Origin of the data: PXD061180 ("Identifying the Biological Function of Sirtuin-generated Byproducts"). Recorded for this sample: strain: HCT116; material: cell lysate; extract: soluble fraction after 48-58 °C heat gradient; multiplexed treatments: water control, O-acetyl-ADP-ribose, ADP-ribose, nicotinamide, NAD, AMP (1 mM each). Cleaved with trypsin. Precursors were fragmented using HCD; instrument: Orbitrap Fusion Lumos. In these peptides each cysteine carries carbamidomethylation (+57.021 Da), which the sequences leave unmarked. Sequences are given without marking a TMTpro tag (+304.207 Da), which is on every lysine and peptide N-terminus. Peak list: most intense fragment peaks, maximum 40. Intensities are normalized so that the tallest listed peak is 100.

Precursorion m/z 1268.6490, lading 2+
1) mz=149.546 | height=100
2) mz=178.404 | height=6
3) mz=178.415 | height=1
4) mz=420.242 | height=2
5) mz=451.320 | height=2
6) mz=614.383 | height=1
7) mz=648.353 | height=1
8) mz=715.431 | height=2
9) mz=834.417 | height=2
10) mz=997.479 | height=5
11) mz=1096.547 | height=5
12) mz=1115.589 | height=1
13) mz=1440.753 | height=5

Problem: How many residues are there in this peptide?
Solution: Length: 17 residues.

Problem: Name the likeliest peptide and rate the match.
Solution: DVEGEYVPVEGDEVTYK, probability 99%

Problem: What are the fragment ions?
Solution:
m/z 420.242: b1
m/z 451.320: y1
m/z 614.383: y2
m/z 648.353: b3
m/z 715.431: y3
m/z 834.417: b5
m/z 997.479: b6
m/z 1096.547: b7
m/z 1115.589: y7
m/z 1440.753: y10

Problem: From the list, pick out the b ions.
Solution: b1, b3, b5, b6 and b7.

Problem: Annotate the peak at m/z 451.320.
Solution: Ion y1 is the peak at m/z 451.320: the last residue (K), charge 1+.

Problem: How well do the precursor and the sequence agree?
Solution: Referenced to the computed m/z of 1268.6512, the error is -1.7 ppm.